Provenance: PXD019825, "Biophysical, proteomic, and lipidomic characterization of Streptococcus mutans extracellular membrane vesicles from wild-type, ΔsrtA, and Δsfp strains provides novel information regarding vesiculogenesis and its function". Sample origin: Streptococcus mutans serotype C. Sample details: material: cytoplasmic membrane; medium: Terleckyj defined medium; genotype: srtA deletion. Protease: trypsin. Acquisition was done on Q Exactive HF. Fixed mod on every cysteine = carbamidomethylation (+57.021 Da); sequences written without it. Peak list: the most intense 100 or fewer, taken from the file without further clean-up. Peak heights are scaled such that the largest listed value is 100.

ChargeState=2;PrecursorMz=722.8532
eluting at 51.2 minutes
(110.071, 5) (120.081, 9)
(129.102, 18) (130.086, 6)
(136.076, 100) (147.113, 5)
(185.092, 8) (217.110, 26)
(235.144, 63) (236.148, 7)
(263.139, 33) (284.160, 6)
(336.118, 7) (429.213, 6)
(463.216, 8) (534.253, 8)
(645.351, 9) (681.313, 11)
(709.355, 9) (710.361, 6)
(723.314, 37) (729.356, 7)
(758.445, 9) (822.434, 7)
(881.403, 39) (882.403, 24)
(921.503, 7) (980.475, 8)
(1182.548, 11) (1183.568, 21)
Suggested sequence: YVTTVAEFANSDK
Estimated probability: 0.99
Mods: none | Molecular formula: C64H97N15O23 | Calculated monoisotopic mass: 1443.6882 Da | Precursor error: +2.5 ppm | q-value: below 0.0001 | Source protein: Trypsin-like peptidase domain-containing protein (IGS65_007600, A0AAX1K1I7) | Organism: Streptococcus mutans | Precursor neutral mass: 1443.692 Da
Assignments: 120.081 imm(F), 129.102 y1-18, 130.086 y1-17, 136.076 imm(Y), 147.113 y1, 235.144 a2, 236.148 a2 iso1, 263.139 b2, 463.216 y4, 534.253 y5, 681.313 y6, 881.403 y8, 882.403 y8 iso1, 980.475 y9, 1182.548 y11, 1183.568 b11